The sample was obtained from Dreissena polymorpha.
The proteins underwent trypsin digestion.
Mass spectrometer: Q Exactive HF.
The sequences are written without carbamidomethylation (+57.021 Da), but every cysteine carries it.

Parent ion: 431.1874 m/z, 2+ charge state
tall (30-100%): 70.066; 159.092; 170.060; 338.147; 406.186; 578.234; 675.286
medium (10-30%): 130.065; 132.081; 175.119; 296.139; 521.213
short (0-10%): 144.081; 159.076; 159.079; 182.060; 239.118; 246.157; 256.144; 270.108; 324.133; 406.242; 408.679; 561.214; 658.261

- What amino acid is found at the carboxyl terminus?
  Arginine (R).

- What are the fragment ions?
  imm. P: 70.066
imm. W: 159.092
y1: 175.119
y2: 246.157
a2: 256.144
int(PGD): 270.108
y6++: 338.147
y3: 406.186
y4: 521.213
y5: 578.234
y6-NH3: 658.261
y6: 675.286

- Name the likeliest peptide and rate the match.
  WPGDCAR
Estimated confidence: very high